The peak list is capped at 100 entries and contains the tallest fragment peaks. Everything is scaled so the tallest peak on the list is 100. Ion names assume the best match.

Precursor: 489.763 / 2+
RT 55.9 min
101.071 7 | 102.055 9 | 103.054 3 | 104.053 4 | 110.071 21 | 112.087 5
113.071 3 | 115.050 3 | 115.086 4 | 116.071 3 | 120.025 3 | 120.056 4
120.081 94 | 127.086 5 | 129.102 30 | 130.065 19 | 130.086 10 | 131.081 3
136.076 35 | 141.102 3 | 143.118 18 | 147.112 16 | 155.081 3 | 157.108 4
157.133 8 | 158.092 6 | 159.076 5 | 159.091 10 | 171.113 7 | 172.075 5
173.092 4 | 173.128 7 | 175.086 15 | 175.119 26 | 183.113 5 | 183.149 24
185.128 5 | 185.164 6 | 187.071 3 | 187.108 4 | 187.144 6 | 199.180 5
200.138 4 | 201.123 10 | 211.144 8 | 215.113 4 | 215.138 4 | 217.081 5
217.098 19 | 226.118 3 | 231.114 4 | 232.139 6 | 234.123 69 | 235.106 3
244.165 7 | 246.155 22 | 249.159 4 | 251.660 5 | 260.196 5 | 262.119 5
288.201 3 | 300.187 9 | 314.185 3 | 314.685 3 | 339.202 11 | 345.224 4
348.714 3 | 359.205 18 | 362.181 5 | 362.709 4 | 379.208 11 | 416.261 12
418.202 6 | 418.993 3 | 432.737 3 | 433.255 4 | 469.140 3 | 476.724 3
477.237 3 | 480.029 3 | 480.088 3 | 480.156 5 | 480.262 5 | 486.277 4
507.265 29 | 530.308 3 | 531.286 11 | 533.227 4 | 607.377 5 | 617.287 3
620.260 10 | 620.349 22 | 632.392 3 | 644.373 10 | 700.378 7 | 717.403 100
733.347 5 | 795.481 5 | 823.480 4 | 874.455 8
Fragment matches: y1 = 175.119 | y2 = 232.139 | y3 = 379.208 | y4 = 507.265 | y5 = 620.349 | y6 = 717.403 | y6^2+ = 359.205 | y7^2+ = 432.737 | b2 = 262.119 | y1-18 = 157.108 | y1-17 = 158.092 | y2-17 = 215.113 | y3-17 = 362.181 | y6-17 = 700.378 | a2 = 234.123 | internal PL-28 = 183.149 | internal PL = 211.144 | internal PLQ = 339.202 | imm(Q) = 101.071 | imm(R-17) = 112.087 | imm(F) = 120.081
Candidate: NFPLQFGR
ID confidence: 99%
Modified residues: none | Formula: C46H67N13O11 | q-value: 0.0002 | Protein's organism: Homo sapiens

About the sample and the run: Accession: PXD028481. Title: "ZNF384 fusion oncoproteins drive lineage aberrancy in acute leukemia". Organism of origin: Homo sapiens. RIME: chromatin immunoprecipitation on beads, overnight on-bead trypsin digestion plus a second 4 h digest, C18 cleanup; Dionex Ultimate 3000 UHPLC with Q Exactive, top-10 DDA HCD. Recorded for this sample: extract: RIME chromatin immunoprecipitation. The digest was prepared with trypsin. Run on Q Exactive, fragmented with HCD.